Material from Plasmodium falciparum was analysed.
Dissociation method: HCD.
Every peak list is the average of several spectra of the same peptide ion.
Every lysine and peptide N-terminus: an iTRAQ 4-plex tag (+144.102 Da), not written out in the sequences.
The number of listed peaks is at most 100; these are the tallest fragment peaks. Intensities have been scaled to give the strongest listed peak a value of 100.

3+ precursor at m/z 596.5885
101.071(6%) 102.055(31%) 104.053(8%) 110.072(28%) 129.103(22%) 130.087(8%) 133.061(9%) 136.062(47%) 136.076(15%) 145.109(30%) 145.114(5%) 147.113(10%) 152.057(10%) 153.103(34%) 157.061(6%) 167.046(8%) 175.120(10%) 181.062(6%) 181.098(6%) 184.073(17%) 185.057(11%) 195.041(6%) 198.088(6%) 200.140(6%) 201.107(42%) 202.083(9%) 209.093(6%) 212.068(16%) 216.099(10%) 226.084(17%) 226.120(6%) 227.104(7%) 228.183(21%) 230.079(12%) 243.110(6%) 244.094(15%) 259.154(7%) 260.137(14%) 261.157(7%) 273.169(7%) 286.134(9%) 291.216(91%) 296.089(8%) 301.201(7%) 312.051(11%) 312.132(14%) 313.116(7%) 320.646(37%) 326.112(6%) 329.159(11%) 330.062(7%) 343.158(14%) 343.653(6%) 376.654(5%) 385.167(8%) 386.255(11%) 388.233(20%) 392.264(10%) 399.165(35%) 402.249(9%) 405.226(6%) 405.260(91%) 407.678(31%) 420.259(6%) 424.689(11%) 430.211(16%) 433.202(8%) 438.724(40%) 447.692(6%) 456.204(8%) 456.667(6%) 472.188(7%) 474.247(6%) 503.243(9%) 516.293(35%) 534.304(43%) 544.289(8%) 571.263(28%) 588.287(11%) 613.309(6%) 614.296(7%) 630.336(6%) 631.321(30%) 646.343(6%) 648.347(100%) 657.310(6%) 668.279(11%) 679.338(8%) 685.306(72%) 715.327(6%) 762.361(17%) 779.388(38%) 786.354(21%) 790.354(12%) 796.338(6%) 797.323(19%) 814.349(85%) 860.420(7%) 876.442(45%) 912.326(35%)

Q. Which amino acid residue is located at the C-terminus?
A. K (lysine).

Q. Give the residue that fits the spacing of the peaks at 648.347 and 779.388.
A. Observed 131.041, residue mass 131.040, matched to methionine (M).

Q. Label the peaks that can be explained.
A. [(291.216, "y1"), (405.260, "y2"), (534.304, "y3"), (648.347, "y4"), (779.388, "y5"), (876.442, "y6"), (438.724, "y6++"), (503.243, "y7++"), (260.137, "b1"), (912.326, "b6"), (388.233, "y2-NH3"), (516.293, "y3-H2O"), (630.336, "y4-H2O"), (631.321, "y4-NH3"), (762.361, "y5-NH3"), (430.211, "y6-NH3++"), (571.263, "b4-H3PO4"), (685.306, "b5-H3PO4"), (814.349, "b6-H3PO4"), (474.247, "a3"), (209.093, "int. EP-H2O"), (216.099, "int. NE-CO"), (226.084, "int. NE-H2O"), (227.104, "int. EP"), (243.110, "int. QN"), (244.094, "int. NE"), (472.188, "int. NEPM"), (101.071, "imm. Q"), (102.055, "imm. E"), (104.053, "imm. M"), (145.109, "intact tag")]

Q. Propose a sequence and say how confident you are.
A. {"DQNS[+79.9663]NEPMNENK": "almost certain, 99%"}

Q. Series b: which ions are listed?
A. b1 and b6.

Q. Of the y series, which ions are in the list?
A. y1, y2, y3, y4, y5, y6 and y7.

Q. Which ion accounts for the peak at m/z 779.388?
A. m/z 779.388 represents y5, namely the last 5 residues (MNENK), charge 1+.